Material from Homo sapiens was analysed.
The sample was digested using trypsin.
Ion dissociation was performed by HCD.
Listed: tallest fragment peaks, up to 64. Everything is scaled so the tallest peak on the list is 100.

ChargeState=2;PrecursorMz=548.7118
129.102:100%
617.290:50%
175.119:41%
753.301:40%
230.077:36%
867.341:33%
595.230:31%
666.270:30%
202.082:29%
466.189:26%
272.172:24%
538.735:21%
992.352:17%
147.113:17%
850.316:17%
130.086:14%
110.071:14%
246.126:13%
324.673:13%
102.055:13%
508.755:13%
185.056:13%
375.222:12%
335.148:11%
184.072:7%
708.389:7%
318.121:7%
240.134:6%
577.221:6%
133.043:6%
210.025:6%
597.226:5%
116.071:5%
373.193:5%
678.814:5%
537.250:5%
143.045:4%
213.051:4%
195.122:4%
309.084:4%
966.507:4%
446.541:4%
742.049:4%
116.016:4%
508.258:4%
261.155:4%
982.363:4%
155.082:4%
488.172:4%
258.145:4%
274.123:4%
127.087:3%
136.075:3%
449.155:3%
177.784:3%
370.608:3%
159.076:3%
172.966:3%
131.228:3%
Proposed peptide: NDNSAEMC(cam)R
Assignment confidence: near certain
Next best: none found
Modified residues: carbamidomethylation on C8 | Precursor mass error: +1.6 ppm | Bonds covered: 8 of 8 | From protein: Tumor necrosis factor receptor superfamily member 10A (TNFRSF10A, O00220) | Position in protein: 197-205 | Order not shown by the fragments: none
Peak annotations:
129.102:100% "none"
617.290:50% "none"
175.119:41% "y1"
753.301:40% "y6"
230.077:36% "b2"
867.341:33% "y7"
595.230:31% "y4"
666.270:30% "y5"
202.082:29% "a2"
466.189:26% "y3"
272.172:24% "none"
538.735:21% "none"
992.352:17% "none"
147.113:17% "none"
850.316:17% "y7-NH3"
130.086:14% "none"
110.071:14% "none"
246.126:13% "none"
324.673:13% "none"
102.055:13% "immonium E"
508.755:13% "none"
185.056:13% "none"
375.222:12% "none"
335.148:11% "y2"
184.072:7% "none"
708.389:7% "none"
318.121:7% "y2-NH3"
240.134:6% "none"
577.221:6% "y4-H2O"
133.043:6% "immonium C(cam)"
210.025:6% "none"
597.226:5% "none"
116.071:5% "none"
373.193:5% "none"
678.814:5% "none"
537.250:5% "none"
143.045:4% "none"
213.051:4% "b2-NH3"
195.122:4% "none"
309.084:4% "none"
966.507:4% "none"
446.541:4% "none"
742.049:4% "none"
116.016:4% "none"
508.258:4% "none"
261.155:4% "none"
982.363:4% "y8"
155.082:4% "none"
488.172:4% "none"
258.145:4% "none"
274.123:4% "none"
127.087:3% "none"
136.075:3% "none"
449.155:3% "none"
177.784:3% "none"
370.608:3% "none"
159.076:3% "internal SA"
172.966:3% "none"
131.228:3% "none"